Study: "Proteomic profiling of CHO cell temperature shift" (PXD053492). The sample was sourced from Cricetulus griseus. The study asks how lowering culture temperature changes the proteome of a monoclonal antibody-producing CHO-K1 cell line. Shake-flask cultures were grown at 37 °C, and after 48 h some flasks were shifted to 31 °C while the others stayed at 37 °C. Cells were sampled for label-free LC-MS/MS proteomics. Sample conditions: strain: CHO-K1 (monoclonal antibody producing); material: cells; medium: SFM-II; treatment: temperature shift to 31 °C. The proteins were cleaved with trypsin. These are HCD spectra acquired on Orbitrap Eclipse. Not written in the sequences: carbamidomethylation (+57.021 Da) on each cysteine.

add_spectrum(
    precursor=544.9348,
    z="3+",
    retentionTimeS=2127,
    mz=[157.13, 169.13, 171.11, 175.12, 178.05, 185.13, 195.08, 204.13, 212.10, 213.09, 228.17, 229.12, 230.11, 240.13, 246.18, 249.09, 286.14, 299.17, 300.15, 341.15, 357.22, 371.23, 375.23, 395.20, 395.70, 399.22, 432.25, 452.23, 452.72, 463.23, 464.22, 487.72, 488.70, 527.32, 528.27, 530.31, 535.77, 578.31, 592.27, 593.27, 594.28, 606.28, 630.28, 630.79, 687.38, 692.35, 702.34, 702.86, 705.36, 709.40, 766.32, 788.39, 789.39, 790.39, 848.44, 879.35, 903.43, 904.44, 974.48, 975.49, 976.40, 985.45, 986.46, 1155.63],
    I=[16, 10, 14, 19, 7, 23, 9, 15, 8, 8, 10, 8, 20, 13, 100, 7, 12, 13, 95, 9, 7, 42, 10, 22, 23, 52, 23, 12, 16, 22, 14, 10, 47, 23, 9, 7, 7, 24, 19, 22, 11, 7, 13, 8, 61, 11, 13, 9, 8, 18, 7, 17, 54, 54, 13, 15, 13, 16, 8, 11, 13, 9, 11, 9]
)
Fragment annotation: y1 +R 175.12, y6 790.39, y6²⁺ 395.70, y7 +N 904.44, y7²⁺ 452.72, b3 +SPT 286.14, b4 +I 399.22, b11²⁺ 594.28
ID: SPTISDKNSQERDR
Match confidence: 0.90
Monoisotopic mass: 1631.7863 Da; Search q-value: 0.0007; Measured neutral mass: 1631.783 Da